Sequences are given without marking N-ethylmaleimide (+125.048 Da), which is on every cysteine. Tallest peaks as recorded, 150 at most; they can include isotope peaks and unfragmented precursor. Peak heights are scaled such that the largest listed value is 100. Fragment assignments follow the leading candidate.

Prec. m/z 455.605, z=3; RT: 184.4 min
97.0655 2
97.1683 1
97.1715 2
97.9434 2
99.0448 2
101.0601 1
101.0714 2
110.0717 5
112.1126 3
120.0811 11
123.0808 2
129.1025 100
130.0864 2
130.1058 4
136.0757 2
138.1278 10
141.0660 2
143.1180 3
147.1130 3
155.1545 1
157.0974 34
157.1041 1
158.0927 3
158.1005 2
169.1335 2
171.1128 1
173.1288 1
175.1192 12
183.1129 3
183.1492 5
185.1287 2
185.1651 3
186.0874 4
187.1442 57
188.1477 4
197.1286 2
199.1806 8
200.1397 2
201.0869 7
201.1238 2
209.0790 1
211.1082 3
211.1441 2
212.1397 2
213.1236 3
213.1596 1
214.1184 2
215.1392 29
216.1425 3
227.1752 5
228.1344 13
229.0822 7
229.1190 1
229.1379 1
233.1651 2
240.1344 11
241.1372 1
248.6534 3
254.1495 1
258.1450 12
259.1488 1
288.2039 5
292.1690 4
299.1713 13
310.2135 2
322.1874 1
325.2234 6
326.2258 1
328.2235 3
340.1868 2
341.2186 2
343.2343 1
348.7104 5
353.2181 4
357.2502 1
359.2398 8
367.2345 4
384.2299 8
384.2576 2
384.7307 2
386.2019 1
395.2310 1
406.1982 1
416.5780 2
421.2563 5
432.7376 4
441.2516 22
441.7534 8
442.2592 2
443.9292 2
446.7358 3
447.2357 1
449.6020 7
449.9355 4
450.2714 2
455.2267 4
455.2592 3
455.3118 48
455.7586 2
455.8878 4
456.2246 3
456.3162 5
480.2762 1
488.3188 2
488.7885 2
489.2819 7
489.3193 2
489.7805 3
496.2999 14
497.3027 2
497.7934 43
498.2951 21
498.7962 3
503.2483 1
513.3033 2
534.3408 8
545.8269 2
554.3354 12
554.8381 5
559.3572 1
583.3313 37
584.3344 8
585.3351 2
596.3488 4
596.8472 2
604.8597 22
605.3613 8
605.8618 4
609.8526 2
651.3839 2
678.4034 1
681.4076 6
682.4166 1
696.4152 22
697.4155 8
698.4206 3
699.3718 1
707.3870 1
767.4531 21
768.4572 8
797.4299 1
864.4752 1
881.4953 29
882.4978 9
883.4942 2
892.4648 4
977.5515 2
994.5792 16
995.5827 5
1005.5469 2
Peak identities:
175.1192: y1 +R
288.2039: y2 +L
359.2398: y3 +A
496.2999: y4 +H
248.6534: y4++
583.3313: y5 +S
292.1690: y5++
696.4152: y6 +L
348.7104: y6++
767.4531: y7 +A
384.2299: y7++
881.4953: y8 +N
441.2516: y8++
994.5792: y9 +L
497.7934: y9++
554.3354: y10++ +L
604.8597: y11++ +T
157.0974: b2 +GV
258.1450: b3 +T
158.0927: y1-NH3
678.4034: y6-H2O
864.4752: y8-NH3
432.7376: y8-NH3++
977.5515: y9-NH3
488.7885: y9-H2O++
489.2819: y9-NH3++
545.8269: y10-NH3++
596.3488: y11-NH3++
240.1344: b3-H2O
353.2181: b4-H2O
651.3839: b7-H2O
129.1025: a2
449.6020: parent-H2O+++
173.1288: internal-VT-CO
183.1129: internal-VT-H2O
185.1287: internal-AL
186.0874: internal-NA
187.1442: internal-TL-CO
197.1286: internal-TL-H2O
199.1806: internal-LL-CO
200.1397: internal-LN-CO
201.1238: internal-VT
215.1392: internal-TL
227.1752: internal-LL
228.1344: internal-LN
299.1713: internal-LNA
310.2135: internal-TLL-H2O
322.1874: internal-HAL
328.2235: internal-TLL
341.2186: internal-LLN
386.2019: internal-NALS
110.0717: imm(H)
130.1058: a2 isotope
158.1005: b2 isotope
188.1477: internal-TL-CO isotope
216.1425: internal-TL isotope
229.1379: internal-LN isotope
241.1372: b3-H2O isotope
259.1488: b3 isotope
384.7307: y7++ isotope
441.7534: y8++ isotope
442.2592: y8++ 2nd isotope
449.9355: parent-H2O+++ isotope
450.2714: parent-H2O+++ 2nd isotope
489.7805: y9-NH3++ isotope
497.3027: y4 isotope
498.2951: y9++ isotope
498.7962: y9++ 2nd isotope
554.8381: y10++ isotope
584.3344: y5 isotope
585.3351: y5 2nd isotope
596.8472: y11-NH3++ isotope
605.3613: y11++ isotope
605.8618: y11++ 2nd isotope
697.4155: y6 isotope
698.4206: y6 2nd isotope
768.4572: y7 isotope
882.4978: y8 isotope
883.4942: y8 2nd isotope
995.5827: y9 isotope
Matches:
1. GVTLLNALSHALR (0.99)
Modified residues: none
Calculated monoisotopic mass: 1363.7936 Da
Intensity explained: 76%
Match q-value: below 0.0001
Neutral mass: 1363.793 Da
Residues whose order the peaks leave open: G1-V2

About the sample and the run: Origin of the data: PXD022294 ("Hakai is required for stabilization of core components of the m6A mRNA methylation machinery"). The material is from Drosophila melanogaster. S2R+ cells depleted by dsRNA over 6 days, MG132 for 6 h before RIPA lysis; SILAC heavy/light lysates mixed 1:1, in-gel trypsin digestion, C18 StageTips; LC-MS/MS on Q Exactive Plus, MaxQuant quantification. Protein digestion was performed with trypsin. Instrument: Q Exactive Plus (fragmentation by HCD).